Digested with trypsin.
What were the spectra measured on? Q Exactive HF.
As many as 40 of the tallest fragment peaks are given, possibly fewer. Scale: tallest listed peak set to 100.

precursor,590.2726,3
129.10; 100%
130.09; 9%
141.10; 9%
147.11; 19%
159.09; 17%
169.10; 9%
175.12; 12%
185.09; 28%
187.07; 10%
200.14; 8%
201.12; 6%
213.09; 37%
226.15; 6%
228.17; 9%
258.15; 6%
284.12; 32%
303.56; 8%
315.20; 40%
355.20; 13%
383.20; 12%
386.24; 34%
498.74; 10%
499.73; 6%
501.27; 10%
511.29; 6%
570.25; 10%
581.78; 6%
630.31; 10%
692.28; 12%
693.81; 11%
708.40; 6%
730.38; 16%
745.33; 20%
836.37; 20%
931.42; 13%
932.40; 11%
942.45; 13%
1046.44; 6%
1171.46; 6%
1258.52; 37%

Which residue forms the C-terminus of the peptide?
The residue is lysine (K).

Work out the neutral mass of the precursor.
1767.796 Da, found by subtracting 1.00728 from the m/z and multiplying the difference by 3.

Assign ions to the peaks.
129.10 y1-H2O; 130.09 y1-NH3; 141.10 int. AP-CO; 147.11 y1; 159.09 Imm-W; 169.10 int. AP; 185.09 a2; 187.07 int. DA; 200.14 y2-H2O; 201.12 y2-NH3; 213.09 b2; 226.15 int. KP; 228.17 int. VK; 284.12 b3; 315.20 y3; 355.20 a4; 383.20 b4; 386.24 y4; 501.27 y5; 511.29 b5; 570.25 b10++; 630.31 y6; 692.28 b12++; 693.81 y12++; 745.33 y7; 836.37 y15++; 931.42 y8; 1046.44 y9; 1258.52 y11

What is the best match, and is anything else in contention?
PDAVKPDDWDEDAPAK - 0.99

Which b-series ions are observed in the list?
b2, b3, b4, b5, b10 and b12.

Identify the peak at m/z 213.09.
The annotation at m/z 213.09 is b2, which stands for the first 2 residues (PD), charge 1+.